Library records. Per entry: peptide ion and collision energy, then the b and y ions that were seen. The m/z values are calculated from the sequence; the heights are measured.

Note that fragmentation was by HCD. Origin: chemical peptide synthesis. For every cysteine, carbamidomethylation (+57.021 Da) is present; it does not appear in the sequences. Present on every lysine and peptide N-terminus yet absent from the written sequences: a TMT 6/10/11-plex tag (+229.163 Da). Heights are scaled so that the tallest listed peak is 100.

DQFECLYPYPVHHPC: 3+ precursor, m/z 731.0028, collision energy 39
179.048	32	y1
276.101	78	y2
345.197	54	b1
373.674	8	y6++
413.160	31	y3
455.205	2	y7++
473.256	100	b2
550.219	13	y4
620.324	71	b3
649.287	3	y5
746.340	22	y6
749.367	97	b4
909.397	80	b5
1006.456	9	y8
1022.481	20	b6
1169.520	1	y9
1185.545	5	b7

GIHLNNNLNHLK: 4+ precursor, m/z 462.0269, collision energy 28
245.184	2	y2++
269.171	61	b3++
287.192	3	b1
313.713	34	y3++
325.713	12	b4++
370.734	8	y4++
376.276	100	y1
382.734	20	b5++
400.276	44	b2
427.276	4	y5++
436.924	5	y9+++
439.756	15	b6++
452.916	51	b10+++
482.611	4	y10+++
484.298	9	y6++
489.360	71	y2
490.611	10	b11+++
496.777	53	b7++
537.335	52	b3
541.319	19	y7++
553.319	34	b8++
598.341	50	y8++
610.341	54	b9++
626.419	11	y3
650.419	3	b4
654.883	19	y9++
678.870	8	b10++
740.462	5	y4
764.462	1	b5
1219.674	1	b9

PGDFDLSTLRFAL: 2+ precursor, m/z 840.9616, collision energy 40
132.102	5	y1
203.139	7	y2
327.223	2	b1
350.207	3	y3
384.244	12	b2
499.271	100	b3
506.309	15	y4
619.393	10	y5
646.340	13	b4
666.361	15	b10++
720.440	6	y6
739.896	2	b11++
761.367	100	b5
775.414	3	b12++
807.472	32	y7
874.451	20	b6
920.556	78	y8
961.483	18	b7
1035.583	7	y9
1062.531	12	b8
1175.615	5	b9
1182.652	35	y10
1297.679	3	y11
1354.700	5	y12

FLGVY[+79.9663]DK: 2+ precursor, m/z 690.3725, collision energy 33
376.276	100	y1
377.239	96	b1
445.715	2	y5++
490.323	82	b2
502.257	5	y6++
547.344	23	b3
646.413	21	b4
734.332	20	y3
833.401	10	y4
889.442	9	b5
890.422	72	y5
1003.506	42	y6
1004.469	56	b6

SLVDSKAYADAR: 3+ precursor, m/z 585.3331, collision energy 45
175.119	29	y1
246.156	100	y2
317.202	16	b1
361.183	2	y3
430.286	14	b2
432.220	1	y4
529.355	6	b3
544.839	9	b6++
555.809	3	y8++
580.358	6	b7++
595.283	2	y5
644.382	18	b4
661.890	3	b8++
666.321	3	y6
731.414	4	b5
754.922	3	b10++

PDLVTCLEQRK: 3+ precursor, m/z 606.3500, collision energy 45
266.692	2	y2++
330.721	19	y3++
376.276	53	y1
395.243	1	y4++
442.250	100	b2
451.785	3	y5++
531.800	2	y6++
532.377	3	y2
555.334	71	b3
582.324	4	y7++
631.858	3	y8++
654.402	39	b4
660.435	12	y3
688.400	9	y9++
745.914	2	y10++
755.450	20	b5
902.562	4	y5
915.481	12	b6
1028.565	5	b7
1062.593	10	y6
1157.607	4	b8
1163.640	22	y7
1262.709	10	y8
1285.666	3	b9
1375.793	4	y9
1490.820	5	y10

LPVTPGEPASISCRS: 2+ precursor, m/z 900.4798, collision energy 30
343.254	100	b1
440.307	3	b2
509.214	2	y4
539.375	9	b3
580.772	4	y11++
622.298	2	y5
631.296	5	y12++
640.423	20	b4
709.330	1	y6
729.356	8	y14++
847.958	7	b14++
877.420	18	y8
923.540	10	b7
1063.484	1	y10
1160.536	18	y11
1261.584	4	y12
1360.653	1	y13
1457.705	28	y14

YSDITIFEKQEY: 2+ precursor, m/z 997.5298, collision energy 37
182.081	1	y1
393.234	18	b1
480.266	11	b2
595.292	100	b3
708.377	26	b4
778.442	16	b9++
796.440	26	y4
809.424	46	b5
842.472	11	b10++
906.993	14	b11++
922.508	29	b6
925.483	18	y5
1069.577	17	b7
1072.551	30	y6
1185.635	10	y7
1198.619	16	b8
1286.683	15	y8
1399.767	16	y9
1514.794	3	y10
1601.826	7	y11

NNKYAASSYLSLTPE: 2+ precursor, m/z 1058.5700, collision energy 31
148.060	1	y1
245.113	63	y2
344.213	2	b1
346.161	15	y3
458.256	1	b2
604.345	8	b7++
647.861	23	b8++
729.393	48	b9++
785.935	67	b10++
829.451	100	b11++
829.946	56	y13++
885.993	29	b12++
936.517	54	b13++
978.577	3	b4
1120.651	3	b6
1207.684	2	b7
1294.716	2	b8
1457.779	2	b9
1570.863	2	b10
1657.895	1	b11

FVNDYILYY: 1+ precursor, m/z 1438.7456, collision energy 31
377.239	18	b1
476.307	14	b2
590.350	9	b3
705.377	100	b4
868.440	88	b5
981.524	72	b6
1094.608	47	b7
1257.672	11	b8